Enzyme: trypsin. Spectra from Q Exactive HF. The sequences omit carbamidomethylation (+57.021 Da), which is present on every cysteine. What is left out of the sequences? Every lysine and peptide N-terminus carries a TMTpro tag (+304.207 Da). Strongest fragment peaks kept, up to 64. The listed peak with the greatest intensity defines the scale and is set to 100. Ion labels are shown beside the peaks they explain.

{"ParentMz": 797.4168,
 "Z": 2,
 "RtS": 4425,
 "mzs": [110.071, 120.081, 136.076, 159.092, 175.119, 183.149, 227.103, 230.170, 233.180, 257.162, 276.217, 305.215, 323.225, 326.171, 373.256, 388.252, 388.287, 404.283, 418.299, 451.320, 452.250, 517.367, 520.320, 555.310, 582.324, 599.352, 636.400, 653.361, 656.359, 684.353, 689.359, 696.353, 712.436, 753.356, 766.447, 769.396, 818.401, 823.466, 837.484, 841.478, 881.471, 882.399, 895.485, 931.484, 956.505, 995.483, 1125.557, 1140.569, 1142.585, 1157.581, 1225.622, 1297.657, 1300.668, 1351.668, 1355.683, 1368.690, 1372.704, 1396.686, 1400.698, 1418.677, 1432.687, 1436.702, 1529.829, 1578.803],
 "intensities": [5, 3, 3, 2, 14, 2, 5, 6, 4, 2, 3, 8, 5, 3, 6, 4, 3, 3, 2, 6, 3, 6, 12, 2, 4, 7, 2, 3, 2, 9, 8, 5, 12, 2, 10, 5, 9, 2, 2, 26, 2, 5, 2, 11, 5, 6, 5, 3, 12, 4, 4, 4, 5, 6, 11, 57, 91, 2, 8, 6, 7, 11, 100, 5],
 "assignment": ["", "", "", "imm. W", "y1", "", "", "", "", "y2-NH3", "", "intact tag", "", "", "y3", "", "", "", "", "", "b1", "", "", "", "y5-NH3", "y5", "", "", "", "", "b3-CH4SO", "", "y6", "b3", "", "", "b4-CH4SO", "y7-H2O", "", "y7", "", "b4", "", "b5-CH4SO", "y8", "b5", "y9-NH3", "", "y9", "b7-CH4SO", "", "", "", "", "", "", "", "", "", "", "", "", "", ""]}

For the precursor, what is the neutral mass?
1592.819 Da = 2 × (m/z − 1.00728).

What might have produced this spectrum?
M[Oxidation]WDELPEVVR [99%]

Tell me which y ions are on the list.
y1, y3, y5, y6, y7, y8 and y9.

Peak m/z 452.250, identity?
m/z 452.250, ion b1, the first residue (M), charge 1+.